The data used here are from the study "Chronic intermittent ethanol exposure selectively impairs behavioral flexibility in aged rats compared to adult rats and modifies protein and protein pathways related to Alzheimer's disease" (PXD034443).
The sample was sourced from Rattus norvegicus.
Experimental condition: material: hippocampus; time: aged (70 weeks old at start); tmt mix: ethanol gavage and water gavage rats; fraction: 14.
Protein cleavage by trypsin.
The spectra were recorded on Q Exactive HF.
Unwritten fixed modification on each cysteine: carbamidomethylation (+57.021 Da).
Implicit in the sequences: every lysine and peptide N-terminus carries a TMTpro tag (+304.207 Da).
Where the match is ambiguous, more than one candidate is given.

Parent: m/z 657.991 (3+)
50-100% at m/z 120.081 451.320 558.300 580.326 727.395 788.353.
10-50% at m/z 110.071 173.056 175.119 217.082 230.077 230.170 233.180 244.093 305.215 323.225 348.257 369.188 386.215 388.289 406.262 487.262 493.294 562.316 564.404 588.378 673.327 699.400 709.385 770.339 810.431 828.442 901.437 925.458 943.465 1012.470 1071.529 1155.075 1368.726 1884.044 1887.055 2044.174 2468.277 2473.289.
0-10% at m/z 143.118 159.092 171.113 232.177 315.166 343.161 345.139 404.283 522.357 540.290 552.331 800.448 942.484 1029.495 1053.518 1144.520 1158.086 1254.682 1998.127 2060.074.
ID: TSSFTDQLDDATPNR
Match probability: 99%
Mods: only the fixed ones | Elemental formula: C76[13C]7H131N21[15N]2O32 | Backbone bonds with an ion: 13 of 14 | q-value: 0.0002 | From protein: Golgin subfamily A member 4 (Golga4, Q5U4E6) | Protein's organism: Rattus norvegicus | Observed mass: 1970.951 Da | Order not shown by the fragments: P13-N14
What each peak is: 120.08 = F immonium | 175.12 = y1 | 217.08 = internal-TD | 244.09 = internal-DQ | 305.22 = cleaved tag | 345.14 = internal-TDQ | 369.19 = y3-NH3 | 386.22 = y3 | 406.26 = b1 | 487.26 = y4 | 493.29 = b2 | 540.29 = y5-H2O | 552.33 = a3 | 558.30 = y5 | 562.32 = b3-H2O | 580.33 = b3 | 673.33 = y6 | 699.40 = a4 | 709.39 = b4-H2O | 727.40 = b4 | 770.34 = y7-H2O | 788.35 = y7 | 800.45 = a5 | 810.43 = b5-H2O | 828.44 = b5 | 901.44 = y8 | 925.46 = b6-H2O | 943.47 = b6 | 1012.47 = y9-NH3 | 1029.50 = y9 | 1053.52 = b7-H2O | 1071.53 = b7 | 1144.52 = y10